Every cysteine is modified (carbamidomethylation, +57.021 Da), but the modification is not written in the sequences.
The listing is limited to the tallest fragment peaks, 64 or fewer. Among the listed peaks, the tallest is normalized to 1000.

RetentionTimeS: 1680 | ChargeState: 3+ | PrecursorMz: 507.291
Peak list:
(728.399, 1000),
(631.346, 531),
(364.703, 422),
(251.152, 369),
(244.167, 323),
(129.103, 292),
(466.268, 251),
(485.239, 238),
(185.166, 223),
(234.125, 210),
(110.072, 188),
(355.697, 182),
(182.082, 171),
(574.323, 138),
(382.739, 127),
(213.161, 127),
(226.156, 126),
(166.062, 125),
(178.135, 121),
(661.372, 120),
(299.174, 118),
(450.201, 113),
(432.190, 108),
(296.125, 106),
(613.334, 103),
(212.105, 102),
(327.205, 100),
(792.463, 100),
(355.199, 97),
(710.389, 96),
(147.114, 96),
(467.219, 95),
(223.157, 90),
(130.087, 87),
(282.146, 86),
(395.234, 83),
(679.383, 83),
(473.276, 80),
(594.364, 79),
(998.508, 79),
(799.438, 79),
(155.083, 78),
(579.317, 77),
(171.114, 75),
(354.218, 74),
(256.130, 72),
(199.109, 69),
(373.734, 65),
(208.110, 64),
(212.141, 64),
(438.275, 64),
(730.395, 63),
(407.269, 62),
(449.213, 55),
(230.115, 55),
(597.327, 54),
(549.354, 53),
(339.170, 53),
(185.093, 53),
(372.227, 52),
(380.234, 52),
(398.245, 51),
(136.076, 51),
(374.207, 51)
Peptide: PTKPPSLAPGTTQPK
Est. probability: 99%
Mods: none
Calculated monoisotopic mass: 1518.8406 Da
Taxon: Homo sapiens
Observed mass: 1518.851 Da
Explained peaks:
147.114 y1 +K
244.167 y2 +P
372.227 y3 +Q
473.276 y4 +T
574.323 y5 +T
631.346 y6 +G
728.399 y7 +P
364.703 y7++
799.438 y8 +A
597.327 y12++
199.109 b2 +PT
327.205 b3 +K
792.463 b8
129.103 y1-H2O
130.087 y1-NH3
226.156 y2-H2O
354.218 y3-H2O
355.199 y3-NH3
613.334 y6-H2O
710.389 y7-H2O
355.697 y7-H2O++
171.114 a2
155.083 int(PG)
185.093 int(PS)
212.105 int(TQ-H2O)
230.115 int(TQ)
256.130 int(PGT)
282.146 int(PPS)
395.234 int(PPSL)
466.268 int(PPSLA)
485.239 int(PGTTQ)

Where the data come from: The sample was sourced from Homo sapiens. The method of fragmentation was HCD.